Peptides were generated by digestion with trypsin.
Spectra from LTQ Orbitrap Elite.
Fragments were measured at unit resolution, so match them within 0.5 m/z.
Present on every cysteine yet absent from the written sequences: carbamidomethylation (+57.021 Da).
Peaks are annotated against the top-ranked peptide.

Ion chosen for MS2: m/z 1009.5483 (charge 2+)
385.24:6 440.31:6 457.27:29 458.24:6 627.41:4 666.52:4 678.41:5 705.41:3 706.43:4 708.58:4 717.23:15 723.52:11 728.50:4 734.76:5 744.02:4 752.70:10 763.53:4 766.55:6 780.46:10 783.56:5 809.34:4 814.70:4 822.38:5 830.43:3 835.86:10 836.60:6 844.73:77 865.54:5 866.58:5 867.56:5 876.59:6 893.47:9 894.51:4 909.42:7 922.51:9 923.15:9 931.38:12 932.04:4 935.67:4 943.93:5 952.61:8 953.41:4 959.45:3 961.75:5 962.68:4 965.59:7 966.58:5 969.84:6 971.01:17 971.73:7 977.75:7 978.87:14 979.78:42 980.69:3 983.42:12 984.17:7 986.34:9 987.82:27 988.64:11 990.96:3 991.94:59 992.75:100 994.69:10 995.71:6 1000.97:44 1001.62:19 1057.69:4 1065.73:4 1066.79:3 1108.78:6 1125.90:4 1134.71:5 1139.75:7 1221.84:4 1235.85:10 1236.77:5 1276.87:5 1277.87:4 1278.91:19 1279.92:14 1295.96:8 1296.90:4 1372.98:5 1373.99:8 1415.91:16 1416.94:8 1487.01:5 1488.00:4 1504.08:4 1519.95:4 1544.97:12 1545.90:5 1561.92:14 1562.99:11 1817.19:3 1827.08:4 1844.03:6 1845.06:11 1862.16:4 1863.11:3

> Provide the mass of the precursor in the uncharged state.
2017.082 Da = 2 × (m/z − 1.00728).

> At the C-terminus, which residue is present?
R, arginine.

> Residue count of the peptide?
Residue count: 19.

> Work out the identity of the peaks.
b_4-NH3 (385.24); y_4-NH3 (440.31); y_4 (457.27); y_4 M+1 (458.24); b_7-H2O (705.41); b_7-NH3 (706.43); y_13^2 (717.23); b_7 (723.52); y_14^2 (752.70); b_8-NH3 (763.53); y_7-NH3 (766.55); b_8 (780.46); y_7 (783.56); y_16-H2O^2 (835.86); y_16^2 (844.73); a_9 (865.54); y_8-H2O (866.58); b_9-NH3 (876.59); b_9 (893.47); b_9 M+1 (894.51); b_18^2 (922.51); y_18^2 (952.61); y_9-H2O (994.69); parent-H2O^2 (1000.97); y_10-NH3 (1108.78); y_10 (1125.90); b_11 (1134.71); y_11-NH3 (1221.84); b_12 (1235.85); b_12 M+1 (1236.77); y_12-NH3 (1278.91); y_12-NH3 M+1 (1279.92); y_12 (1295.96); y_12 M+1 (1296.90); y_13-NH3 (1415.91); y_13-NH3 M+1 (1416.94); y_14-NH3 (1487.01); y_14-NH3 M+1 (1488.00); y_14 (1504.08); b_15-NH3 (1544.97); b_15-NH3 M+1 (1545.90); b_15 (1561.92); b_15 M+1 (1562.99); y_17 (1817.19); b_18-NH3 (1827.08); b_18 (1844.03)

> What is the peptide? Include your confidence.
NSEALAHGLLQTGLRPGQR (confidence 99%)